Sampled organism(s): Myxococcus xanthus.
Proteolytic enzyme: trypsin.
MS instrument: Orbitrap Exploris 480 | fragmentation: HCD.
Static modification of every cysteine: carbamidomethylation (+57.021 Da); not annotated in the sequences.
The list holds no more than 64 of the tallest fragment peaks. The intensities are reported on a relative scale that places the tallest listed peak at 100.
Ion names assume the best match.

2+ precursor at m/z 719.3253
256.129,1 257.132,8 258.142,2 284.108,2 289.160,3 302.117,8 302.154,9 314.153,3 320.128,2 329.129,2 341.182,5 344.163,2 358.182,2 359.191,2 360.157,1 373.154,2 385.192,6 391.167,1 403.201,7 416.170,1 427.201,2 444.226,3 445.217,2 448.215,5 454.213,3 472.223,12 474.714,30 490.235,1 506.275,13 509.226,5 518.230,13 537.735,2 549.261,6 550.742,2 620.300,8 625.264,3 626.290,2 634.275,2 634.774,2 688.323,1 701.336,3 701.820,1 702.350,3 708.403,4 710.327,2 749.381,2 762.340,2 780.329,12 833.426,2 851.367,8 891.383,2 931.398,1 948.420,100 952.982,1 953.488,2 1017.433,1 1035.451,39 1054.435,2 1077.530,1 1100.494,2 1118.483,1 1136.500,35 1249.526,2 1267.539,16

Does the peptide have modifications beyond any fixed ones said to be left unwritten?
No reportable modification.

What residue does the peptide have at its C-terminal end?
The residue is arginine (R).

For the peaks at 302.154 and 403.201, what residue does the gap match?
gap=101.047; residue=threonine (T); residue mass=101.048

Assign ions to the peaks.
948.420,y9
1035.451,y10
1136.500,y11
474.714,y9²⁺
1267.539,y12
518.230,y10²⁺
780.329,y7
472.223,b5-H2O
302.154,b3
620.300,y6
851.367,y8
302.117,internal MTS-H2O
403.201,b4
385.192,b4-H2O
549.261,y5
448.215,y4
509.226,y10-H2O²⁺
625.264,y12-H2O²⁺
634.774,y12²⁺ isotope
710.327,prec-H2O²⁺
320.128,internal MTS
634.275,y12²⁺
329.129,internal PAC
1249.526,y12-H2O
490.235,b5
1017.433,y10-H2O
1118.483,y11-H2O
931.398,y9-NH3
256.129,internal SPA

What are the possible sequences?
AVMTSPACATGTDR
Estimated probability: 0.99

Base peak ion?
m/z 948.420 corresponds to y9, i.e. the last 9 residues (PACATGTDR), charge 1+.

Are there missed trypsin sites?
None present.

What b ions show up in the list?
b3, b4 and b5.